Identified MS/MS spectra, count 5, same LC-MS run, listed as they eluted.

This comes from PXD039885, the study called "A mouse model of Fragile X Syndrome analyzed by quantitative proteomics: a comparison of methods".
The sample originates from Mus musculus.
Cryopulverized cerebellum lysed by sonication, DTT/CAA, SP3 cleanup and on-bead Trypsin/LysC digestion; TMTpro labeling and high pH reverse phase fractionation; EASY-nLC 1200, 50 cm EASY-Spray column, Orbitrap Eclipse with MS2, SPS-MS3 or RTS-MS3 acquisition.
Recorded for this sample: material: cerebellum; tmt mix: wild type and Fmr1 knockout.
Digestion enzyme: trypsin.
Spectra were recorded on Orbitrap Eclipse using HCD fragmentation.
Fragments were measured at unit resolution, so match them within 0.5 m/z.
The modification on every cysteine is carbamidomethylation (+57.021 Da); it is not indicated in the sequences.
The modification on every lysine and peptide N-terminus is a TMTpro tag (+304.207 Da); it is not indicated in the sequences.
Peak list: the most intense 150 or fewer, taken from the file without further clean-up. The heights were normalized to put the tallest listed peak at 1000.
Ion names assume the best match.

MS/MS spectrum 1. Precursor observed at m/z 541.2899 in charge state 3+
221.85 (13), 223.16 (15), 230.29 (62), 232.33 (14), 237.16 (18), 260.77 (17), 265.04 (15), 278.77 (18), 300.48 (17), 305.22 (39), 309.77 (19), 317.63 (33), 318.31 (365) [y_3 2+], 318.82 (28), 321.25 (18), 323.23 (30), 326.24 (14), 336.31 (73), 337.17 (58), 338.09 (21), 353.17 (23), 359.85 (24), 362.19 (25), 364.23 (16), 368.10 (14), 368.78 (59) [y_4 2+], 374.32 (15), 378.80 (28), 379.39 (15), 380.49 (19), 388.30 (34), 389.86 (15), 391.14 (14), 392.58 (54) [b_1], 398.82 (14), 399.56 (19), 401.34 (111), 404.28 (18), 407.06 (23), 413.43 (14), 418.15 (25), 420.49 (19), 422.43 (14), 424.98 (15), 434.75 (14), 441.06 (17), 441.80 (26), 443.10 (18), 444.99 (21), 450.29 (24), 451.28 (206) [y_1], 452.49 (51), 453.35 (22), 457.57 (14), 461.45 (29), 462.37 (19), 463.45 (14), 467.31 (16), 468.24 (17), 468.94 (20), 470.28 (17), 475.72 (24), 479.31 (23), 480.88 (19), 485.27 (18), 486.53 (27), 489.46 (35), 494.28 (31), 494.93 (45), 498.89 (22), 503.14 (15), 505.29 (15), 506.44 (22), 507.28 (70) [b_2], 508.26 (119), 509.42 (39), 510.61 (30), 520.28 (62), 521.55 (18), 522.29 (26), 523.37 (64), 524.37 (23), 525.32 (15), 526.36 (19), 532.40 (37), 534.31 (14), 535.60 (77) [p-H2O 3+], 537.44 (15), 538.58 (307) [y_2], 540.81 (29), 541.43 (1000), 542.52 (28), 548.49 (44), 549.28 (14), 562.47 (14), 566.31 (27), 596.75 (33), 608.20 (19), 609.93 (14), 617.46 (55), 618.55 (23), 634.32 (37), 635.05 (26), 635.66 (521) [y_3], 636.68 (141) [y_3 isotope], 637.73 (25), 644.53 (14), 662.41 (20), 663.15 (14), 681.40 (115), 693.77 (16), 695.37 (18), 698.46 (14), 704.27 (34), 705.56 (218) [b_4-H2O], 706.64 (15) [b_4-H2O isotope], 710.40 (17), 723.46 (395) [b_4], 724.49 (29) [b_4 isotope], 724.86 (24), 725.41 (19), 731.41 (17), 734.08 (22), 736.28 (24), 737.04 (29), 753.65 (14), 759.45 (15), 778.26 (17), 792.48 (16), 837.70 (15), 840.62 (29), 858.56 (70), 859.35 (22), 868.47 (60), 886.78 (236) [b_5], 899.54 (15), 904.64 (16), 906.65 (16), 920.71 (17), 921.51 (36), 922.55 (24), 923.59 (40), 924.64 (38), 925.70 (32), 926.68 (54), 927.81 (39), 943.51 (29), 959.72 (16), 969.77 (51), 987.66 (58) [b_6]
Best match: SDESYTPSK
Conf.: 0.99
Molecular formula: C58[13C]14H114N12[15N]4O25
Calculated mass: 1620.8492 Da
Matched intensity: 37%
From protein: Anaphase-promoting complex subunit 10 (Anapc10, Q8K2H6)
Residues: 85-93
Protein's organism: Mus musculus
Measured neutral mass: 1620.848 Da

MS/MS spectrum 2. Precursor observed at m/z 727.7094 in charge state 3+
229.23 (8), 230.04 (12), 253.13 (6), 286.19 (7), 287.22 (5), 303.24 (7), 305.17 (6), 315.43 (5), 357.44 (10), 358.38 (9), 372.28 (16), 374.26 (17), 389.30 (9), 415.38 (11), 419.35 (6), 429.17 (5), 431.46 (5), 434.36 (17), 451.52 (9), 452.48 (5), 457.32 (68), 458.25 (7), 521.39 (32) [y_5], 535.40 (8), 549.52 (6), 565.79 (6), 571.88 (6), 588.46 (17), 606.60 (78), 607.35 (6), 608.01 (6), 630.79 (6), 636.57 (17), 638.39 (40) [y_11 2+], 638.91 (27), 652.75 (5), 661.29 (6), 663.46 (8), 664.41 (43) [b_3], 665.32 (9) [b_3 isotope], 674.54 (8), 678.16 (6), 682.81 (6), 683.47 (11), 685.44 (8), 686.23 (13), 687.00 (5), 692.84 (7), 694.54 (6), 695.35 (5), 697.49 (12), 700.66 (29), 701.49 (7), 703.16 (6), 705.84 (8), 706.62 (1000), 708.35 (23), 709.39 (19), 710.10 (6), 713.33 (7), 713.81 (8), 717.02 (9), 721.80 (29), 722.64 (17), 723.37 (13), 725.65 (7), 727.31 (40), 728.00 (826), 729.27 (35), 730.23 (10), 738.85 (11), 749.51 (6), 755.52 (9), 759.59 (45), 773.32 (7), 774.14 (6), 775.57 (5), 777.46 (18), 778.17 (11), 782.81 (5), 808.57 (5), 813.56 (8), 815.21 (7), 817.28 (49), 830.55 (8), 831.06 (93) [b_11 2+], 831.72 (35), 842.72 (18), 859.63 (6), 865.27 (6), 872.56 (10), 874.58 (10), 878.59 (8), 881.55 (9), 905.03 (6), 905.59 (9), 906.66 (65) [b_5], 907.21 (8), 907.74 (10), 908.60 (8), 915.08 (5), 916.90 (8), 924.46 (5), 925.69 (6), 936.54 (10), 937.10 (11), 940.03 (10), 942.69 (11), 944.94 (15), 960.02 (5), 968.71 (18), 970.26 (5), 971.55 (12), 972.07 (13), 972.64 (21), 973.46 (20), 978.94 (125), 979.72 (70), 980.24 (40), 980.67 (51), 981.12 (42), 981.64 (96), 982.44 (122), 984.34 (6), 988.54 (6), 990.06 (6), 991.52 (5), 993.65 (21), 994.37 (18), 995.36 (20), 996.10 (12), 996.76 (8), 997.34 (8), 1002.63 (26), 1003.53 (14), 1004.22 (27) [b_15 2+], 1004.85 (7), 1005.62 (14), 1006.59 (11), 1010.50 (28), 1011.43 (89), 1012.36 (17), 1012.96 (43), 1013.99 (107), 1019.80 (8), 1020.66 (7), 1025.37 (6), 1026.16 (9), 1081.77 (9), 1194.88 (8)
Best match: ETELELREQLDM(ox)AGAR
Conf.: 0.90
Molecular formula: C84[13C]7H154N24[15N]2O33S
Calculated mass: 2180.1068 Da
Matched intensity: 7%
From protein: Dynactin subunit 1 (Dctn1, O08788)
Residues: 480-495
Protein's organism: Mus musculus
Measured neutral mass: 2180.106 Da

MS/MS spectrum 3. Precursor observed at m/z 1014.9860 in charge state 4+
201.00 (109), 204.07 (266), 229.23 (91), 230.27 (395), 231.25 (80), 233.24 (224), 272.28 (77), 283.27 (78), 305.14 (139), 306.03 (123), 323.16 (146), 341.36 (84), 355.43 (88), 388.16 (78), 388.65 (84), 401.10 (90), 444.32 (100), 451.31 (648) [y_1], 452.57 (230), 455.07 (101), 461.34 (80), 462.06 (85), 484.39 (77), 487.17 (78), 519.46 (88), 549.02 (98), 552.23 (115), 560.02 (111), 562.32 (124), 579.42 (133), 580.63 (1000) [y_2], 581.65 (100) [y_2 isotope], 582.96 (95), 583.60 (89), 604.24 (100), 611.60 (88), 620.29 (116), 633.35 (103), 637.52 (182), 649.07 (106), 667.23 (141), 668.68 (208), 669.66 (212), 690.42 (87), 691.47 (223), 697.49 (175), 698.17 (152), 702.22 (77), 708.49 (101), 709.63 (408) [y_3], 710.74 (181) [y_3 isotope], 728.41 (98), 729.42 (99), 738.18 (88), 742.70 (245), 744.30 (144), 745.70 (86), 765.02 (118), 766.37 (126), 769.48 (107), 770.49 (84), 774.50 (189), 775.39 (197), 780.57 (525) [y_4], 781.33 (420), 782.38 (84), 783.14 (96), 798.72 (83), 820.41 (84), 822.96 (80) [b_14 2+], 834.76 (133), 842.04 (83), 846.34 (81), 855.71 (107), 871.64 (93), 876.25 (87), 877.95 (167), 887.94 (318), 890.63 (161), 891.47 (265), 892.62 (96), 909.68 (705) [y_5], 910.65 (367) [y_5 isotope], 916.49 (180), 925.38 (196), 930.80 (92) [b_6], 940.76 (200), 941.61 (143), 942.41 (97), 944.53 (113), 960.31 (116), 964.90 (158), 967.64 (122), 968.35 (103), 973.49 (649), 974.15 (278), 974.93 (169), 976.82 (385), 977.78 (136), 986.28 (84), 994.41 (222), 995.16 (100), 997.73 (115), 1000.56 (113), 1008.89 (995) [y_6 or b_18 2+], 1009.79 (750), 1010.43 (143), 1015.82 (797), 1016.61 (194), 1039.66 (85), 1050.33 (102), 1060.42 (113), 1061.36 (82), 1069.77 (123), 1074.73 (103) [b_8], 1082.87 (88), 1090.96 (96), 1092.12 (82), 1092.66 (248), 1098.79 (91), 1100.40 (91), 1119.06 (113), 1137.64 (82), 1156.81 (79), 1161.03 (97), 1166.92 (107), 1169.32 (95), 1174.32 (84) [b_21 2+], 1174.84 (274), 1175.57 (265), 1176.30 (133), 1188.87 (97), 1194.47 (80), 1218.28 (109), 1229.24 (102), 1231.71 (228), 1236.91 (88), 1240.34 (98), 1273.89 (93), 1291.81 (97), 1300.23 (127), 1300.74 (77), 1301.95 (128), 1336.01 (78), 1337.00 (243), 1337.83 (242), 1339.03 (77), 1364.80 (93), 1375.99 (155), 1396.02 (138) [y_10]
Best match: RGPEGEGSM(ox)DGPGPQGDAPSFLSDSATQVEAEEK
Conf.: 0.90
Molecular formula: C157[13C]14H268N42[15N]4O65S
Calculated mass: 4055.9151 Da
Matched intensity: 21%
From protein: Ubiquitin carboxyl-terminal hydrolase 19 (Usp19, Q3UJD6)
Residues: 213-246
Protein's organism: Mus musculus
Measured neutral mass: 4055.915 Da

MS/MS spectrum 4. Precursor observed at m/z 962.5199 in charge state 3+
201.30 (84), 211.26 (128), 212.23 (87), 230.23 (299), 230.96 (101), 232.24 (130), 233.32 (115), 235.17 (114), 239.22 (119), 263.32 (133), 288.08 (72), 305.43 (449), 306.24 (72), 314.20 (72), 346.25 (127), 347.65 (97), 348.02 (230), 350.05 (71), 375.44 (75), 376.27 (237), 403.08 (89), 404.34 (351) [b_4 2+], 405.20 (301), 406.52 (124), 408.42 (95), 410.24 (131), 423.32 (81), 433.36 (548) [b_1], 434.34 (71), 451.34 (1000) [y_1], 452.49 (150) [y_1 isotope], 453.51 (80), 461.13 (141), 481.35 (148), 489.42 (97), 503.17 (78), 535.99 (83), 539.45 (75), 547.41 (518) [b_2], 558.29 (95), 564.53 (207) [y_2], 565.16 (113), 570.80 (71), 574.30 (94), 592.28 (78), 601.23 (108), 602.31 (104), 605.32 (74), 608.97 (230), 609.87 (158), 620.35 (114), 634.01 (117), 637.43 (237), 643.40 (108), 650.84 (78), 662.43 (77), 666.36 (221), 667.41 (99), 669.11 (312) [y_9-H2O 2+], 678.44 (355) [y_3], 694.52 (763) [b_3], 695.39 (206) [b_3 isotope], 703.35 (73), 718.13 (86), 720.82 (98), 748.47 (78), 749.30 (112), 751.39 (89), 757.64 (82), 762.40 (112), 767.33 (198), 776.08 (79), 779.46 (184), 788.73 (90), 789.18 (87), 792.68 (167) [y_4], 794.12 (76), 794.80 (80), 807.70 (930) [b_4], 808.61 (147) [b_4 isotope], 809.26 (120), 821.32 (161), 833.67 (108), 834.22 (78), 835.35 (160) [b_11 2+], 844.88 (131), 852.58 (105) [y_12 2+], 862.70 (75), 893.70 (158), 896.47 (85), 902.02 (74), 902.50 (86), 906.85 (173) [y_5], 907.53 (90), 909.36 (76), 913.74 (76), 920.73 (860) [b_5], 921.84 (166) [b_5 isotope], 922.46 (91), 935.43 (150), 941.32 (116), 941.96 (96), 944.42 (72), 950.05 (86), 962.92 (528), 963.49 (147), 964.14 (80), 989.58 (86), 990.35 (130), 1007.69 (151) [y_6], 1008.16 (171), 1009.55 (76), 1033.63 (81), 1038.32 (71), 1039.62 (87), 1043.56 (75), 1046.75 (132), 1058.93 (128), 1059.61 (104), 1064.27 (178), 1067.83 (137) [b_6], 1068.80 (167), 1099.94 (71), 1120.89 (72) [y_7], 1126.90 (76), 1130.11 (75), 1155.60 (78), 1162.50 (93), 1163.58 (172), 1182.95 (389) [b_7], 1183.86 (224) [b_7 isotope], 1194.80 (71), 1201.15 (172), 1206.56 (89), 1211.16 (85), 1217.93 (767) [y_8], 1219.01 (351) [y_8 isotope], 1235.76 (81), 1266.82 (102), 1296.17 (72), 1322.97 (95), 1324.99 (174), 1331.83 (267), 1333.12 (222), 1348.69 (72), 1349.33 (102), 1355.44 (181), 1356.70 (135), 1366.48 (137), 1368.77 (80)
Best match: QNFLLFDM(ox)TTHPLTNNNIK
Conf.: 0.99
Molecular formula: C117[13C]14H207N29[15N]4O37S
Calculated mass: 2884.5402 Da
Matched intensity: 38%
From protein: Golgi phosphoprotein 3 (Golph3, Q9CRA5)
Residues: 192-210
Protein's organism: Mus musculus
Measured neutral mass: 2884.538 Da

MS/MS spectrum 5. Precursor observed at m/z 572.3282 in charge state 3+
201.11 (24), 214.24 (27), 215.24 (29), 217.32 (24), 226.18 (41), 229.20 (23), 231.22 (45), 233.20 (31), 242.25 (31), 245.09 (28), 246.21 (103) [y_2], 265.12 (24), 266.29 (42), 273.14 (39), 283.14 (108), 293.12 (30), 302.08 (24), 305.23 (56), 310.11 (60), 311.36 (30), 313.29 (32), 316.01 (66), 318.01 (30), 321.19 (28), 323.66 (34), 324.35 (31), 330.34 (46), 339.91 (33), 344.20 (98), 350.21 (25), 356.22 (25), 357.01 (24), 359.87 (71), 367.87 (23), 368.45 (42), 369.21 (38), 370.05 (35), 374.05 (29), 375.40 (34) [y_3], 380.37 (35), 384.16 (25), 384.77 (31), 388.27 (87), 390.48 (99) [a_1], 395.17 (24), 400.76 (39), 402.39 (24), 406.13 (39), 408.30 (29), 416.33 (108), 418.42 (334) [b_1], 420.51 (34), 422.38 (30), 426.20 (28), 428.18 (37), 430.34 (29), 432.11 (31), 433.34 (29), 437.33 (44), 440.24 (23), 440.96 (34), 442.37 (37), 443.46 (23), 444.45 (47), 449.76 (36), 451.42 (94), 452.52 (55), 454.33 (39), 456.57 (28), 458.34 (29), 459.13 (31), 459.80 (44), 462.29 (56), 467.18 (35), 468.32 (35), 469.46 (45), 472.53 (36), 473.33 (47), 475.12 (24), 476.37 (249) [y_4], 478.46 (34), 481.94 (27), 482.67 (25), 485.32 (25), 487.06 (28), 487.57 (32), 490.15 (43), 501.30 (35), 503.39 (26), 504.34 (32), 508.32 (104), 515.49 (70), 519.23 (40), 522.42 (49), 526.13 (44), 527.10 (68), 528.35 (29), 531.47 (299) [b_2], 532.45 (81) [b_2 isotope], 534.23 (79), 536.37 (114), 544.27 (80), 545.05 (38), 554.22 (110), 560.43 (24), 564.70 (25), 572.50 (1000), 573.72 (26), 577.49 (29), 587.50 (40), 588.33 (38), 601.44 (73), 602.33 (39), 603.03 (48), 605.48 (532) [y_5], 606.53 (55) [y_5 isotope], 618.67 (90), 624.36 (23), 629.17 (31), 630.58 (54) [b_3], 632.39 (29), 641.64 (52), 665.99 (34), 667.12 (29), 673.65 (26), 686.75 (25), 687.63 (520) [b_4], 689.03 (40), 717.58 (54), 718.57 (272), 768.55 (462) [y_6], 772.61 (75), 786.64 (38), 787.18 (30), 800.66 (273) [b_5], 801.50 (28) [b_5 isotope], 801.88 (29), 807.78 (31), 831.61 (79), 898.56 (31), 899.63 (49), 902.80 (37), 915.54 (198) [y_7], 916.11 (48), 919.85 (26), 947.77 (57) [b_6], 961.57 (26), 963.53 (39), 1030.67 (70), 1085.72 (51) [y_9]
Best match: IIVGLFYETEAR
Conf.: 0.99
Molecular formula: C74[13C]7H128N16[15N]2O22
Calculated mass: 1713.9626 Da
Matched intensity: 34%
From protein: Gamma-aminobutyric acid type B receptor subunit 1 (Gabbr1, Q9WV18)
Residues: 360-371
Protein's organism: Mus musculus
Measured neutral mass: 1713.963 Da